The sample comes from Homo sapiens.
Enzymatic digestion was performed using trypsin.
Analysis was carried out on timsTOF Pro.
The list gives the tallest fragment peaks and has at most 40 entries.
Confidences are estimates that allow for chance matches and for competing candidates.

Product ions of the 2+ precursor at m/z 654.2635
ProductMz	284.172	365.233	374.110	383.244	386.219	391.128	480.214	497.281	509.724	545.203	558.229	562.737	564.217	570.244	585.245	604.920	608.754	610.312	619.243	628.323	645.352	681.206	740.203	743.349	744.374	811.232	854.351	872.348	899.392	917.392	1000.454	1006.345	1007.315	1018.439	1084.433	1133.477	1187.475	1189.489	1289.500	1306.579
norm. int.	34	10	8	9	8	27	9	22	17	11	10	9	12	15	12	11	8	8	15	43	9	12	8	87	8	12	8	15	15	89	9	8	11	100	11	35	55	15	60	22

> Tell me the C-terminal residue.
The residue is lysine (K).

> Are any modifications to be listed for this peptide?
Yes, it bears propionamide on C1 and propionamide on C4.

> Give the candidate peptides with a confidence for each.
C(+71.04)DTC(+71.04)DMNVHK
Confidence in the match: secure

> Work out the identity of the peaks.
284.172	y2
383.244	y3
391.128	b3
497.281	y4
509.724	y8²⁺
558.229	y9-H2O²⁺
628.323	y5
743.349	y6
811.232	b6
899.392	y7-H2O
917.392	y7
1006.345	b8-H2O
1007.315	b8-NH3
1018.439	y8
1133.477	y9

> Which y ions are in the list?
y2, y3, y4, y5, y6, y7, y8 and y9.